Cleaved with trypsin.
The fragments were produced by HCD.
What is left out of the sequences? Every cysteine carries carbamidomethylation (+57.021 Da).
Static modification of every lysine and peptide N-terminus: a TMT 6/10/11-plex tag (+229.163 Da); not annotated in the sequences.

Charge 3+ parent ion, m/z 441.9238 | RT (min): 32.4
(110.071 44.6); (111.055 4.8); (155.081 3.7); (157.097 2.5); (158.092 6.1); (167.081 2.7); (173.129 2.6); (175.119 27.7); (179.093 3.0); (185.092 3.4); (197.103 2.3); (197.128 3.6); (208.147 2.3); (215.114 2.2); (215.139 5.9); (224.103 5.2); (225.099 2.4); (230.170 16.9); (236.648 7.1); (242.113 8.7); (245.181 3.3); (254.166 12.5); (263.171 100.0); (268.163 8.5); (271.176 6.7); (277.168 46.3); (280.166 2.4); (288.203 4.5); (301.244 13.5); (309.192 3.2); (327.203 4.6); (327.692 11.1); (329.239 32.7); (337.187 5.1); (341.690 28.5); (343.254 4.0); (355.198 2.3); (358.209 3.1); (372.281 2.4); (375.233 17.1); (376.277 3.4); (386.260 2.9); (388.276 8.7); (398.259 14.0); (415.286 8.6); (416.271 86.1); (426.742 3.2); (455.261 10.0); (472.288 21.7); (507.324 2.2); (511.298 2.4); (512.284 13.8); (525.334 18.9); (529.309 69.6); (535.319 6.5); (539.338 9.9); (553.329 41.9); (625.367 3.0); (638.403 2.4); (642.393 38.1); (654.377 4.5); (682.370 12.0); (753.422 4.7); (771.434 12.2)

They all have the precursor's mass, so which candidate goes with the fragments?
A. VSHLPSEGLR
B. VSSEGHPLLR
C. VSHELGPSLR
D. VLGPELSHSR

Option C.

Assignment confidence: confident, 99%
Ion assignments:
ion	m/z
imm(H)	110.071
int(GP)	155.081
int(PS-CO)	157.097
y1-NH3	158.092
int(PS-H2O)	167.081
y1	175.119
int(PS)	185.092
int(SH-CO)	197.103
int(GPS-H2O)	224.103
int(SH)	225.099
cleaved tag	230.170
y4 2+	236.648
int(GPS)	242.113
b3-H2O 2+	268.163
y2-NH3	271.176
b3 2+	277.168
y2	288.203
a1	301.244
b1	329.239
b4 2+	341.690
int(LGPS)	355.198
y3-NH3	358.209
y3	375.233
a2	388.276
b2-H2O	398.259
b2	416.271
b6 2+	426.742
y4-NH3	455.261
y4	472.288
y5-H2O	511.298
y5-NH3	512.284
a3	525.334
y5	529.309
b3-H2O	535.319
b3	553.329
y6-NH3	625.367
y6	642.393
a4	654.377
b4	682.370
y7-H2O	753.422
y7	771.434